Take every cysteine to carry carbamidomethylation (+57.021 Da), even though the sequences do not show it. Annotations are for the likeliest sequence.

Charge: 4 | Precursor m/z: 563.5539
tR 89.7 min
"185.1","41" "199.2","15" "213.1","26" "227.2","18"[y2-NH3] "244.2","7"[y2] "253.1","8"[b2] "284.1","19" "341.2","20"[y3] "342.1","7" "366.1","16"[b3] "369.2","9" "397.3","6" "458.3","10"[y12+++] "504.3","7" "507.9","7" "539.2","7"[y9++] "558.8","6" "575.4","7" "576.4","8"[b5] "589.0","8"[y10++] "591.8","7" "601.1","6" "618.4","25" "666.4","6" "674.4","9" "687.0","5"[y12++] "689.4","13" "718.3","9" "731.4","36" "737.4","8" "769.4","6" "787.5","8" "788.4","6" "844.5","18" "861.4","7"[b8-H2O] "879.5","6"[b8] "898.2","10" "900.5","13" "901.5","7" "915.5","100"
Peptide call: DHIPITDSPVVVQQHMLPPK
Reliability: 0.99
Formula: C101H163N27O29S; Theoretical neutral mass: 2250.1831 Da; Matched intensity: 22%; Bonds covered: 8 of 19; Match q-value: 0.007; Source protein: Nuclear pore complex protein Nup155 (NUP155, O75694); Protein positions: 479-498; Protein's organism: Homo sapiens; Observed mass: 2250.186 Da

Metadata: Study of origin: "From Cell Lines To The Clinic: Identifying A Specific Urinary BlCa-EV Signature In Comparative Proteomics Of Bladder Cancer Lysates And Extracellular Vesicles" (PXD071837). The origin of the sample is Homo sapiens. The peptides result from digestion with trypsin. Spectra were recorded on Orbitrap Eclipse using HCD fragmentation. Low-resolution MS/MS; allow 0.5 m/z on fragment masses.